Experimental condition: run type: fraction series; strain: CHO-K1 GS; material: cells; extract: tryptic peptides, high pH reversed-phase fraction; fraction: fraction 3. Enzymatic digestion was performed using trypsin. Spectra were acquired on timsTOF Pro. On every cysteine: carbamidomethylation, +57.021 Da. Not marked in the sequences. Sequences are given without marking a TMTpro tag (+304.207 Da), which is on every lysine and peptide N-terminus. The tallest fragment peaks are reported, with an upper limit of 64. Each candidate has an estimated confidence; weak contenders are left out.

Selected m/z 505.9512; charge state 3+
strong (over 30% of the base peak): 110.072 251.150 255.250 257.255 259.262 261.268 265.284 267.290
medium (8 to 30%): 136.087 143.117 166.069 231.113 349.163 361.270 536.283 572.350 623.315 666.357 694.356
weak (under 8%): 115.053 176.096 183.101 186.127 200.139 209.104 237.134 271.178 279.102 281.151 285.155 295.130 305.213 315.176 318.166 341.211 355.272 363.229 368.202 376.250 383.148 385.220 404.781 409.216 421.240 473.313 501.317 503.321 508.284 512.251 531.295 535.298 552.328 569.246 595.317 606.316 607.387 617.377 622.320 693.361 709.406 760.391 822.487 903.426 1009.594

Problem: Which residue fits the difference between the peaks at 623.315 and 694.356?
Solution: Subtraction gives 71.041, which matches the residue mass of alanine (A) (71.037).

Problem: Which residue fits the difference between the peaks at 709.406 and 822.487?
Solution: The match is leucine or isoleucine (L/I): gap 113.081, residue mass 113.084.

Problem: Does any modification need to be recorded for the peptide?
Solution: No, there is none to report.

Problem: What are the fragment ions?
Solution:
- 501.317: y4
- 572.350: y5
- 709.406: y6
- 822.487: y7
- 376.250: b1
- 536.283: b2
- 623.315: b3
- 694.356: b4
- 271.178: y2-NH3
- 385.220: y3-NH3
- 606.316: b9-NH3^2
- 508.284: a2
- 595.317: a3
- 666.357: a4
- 285.155: int AVN
- 409.216: int SAIH
- 110.072: H immonium
- 305.213: tag ion

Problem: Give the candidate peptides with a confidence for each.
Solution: ACSAIHAVNLR - confident

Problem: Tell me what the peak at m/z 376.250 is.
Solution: The annotation at m/z 376.250 is b1, which stands for the first residue (A), charge 1+.

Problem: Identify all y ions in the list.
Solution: y4, y5, y6 and y7.

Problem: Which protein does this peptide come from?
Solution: Protein flightless-1 homolog (Flii, A0A9J7GCW7), residues 559 to 569; number of other genes with the same peptide: 1.

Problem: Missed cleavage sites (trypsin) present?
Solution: Count: 0.